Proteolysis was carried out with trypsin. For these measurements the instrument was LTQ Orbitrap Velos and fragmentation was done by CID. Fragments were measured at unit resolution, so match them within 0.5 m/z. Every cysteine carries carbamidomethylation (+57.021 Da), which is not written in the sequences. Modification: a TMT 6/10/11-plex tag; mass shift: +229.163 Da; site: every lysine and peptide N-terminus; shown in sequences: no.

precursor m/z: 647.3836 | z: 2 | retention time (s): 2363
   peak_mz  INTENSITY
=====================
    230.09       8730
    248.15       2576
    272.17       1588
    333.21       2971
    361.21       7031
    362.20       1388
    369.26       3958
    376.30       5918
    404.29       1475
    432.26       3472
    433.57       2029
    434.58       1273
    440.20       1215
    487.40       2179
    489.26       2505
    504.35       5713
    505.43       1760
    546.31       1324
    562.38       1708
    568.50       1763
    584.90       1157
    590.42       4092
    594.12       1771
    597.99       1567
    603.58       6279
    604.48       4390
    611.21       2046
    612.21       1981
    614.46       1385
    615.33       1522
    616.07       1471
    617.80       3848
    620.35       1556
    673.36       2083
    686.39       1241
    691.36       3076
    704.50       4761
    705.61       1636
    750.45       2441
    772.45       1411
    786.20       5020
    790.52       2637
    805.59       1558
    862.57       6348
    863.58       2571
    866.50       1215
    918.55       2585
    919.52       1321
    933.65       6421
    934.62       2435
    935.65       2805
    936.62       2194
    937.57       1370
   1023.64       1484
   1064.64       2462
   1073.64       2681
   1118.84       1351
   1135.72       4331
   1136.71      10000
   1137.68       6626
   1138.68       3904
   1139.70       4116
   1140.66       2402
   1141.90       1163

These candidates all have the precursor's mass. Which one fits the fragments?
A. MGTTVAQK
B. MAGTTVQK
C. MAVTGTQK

B
Match counts for b and y ions: 7 for A, 14 for B and 8 for C.

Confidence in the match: very strong
Peak annotations: y1 (376.30), y2 (504.35), y3 (603.58), y4 (704.50), y5 (805.59), y6 (862.57), y7 (933.65), b1 (361.21), b2 (432.26), b3 (489.26), b4 (590.42), b5 (691.36), b6 (790.52), b7 (918.55), y2-NH3 (487.40), b5-H2O (673.36), b6-H2O (772.45), a1 (333.21), a2 (404.29), a4 (562.38), b1+i (362.20), y2+i (505.43), y4+i (705.61), y6+i (863.58), b7+i (919.52), y7+i (934.62)